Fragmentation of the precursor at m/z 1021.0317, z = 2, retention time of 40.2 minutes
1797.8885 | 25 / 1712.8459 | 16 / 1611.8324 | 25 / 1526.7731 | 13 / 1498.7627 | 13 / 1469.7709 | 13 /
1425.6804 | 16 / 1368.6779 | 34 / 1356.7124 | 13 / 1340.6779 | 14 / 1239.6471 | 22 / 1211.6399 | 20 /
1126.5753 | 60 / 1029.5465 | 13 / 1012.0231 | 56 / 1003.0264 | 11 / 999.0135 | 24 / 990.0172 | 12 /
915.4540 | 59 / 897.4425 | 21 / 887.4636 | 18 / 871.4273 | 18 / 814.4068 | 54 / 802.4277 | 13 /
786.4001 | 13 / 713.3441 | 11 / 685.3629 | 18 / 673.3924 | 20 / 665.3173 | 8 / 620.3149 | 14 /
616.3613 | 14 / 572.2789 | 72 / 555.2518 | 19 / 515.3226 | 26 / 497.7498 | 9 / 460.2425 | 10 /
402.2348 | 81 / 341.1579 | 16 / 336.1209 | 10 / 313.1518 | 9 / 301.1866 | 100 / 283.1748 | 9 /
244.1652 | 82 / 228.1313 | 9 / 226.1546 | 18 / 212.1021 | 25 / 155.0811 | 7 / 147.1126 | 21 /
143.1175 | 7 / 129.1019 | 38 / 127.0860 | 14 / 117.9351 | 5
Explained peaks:
127.0860 → internal GP-CO
129.1019 → y1-H2O
147.1126 → y1
155.0811 → internal GP
212.1021 → internal PN
226.1546 → y2-H2O
244.1652 → y2
283.1748 → y3-H2O
301.1866 → y3
313.1518 → internal TPN
341.1579 → b3-NH3
402.2348 → y4
497.7498 → b9-H2O 2+
515.3226 → y5
555.2518 → b5-NH3
572.2789 → b5
616.3613 → y6
620.3149 → b11 2+
673.3924 → y7
685.3629 → b6
713.3441 → b13 2+
802.4277 → y8
814.4068 → b7
887.4636 → a8
897.4425 → b8-H2O
915.4540 → b8
1012.0231 → prec-H2O 2+
1029.5465 → y10
1211.6399 → a11
1239.6471 → b11
1340.6779 → a12
1356.7124 → y13
1368.6779 → b12
1425.6804 → b13
1469.7709 → y14
1526.7731 → b14
1797.8885 → b17
Candidates:
1. (cam)-GSRVDIETPNLEGTLTGPK: 65%
2. GSRVD(cam)IETPNLEGTLTGPK: 5%
Observed mass: 2040.049 Da

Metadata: Sampled organism(s): Mus musculus. Peptides were generated by digestion with trypsin. The fragmentation method was HCD, and the measurements were made on Orbitrap Eclipse.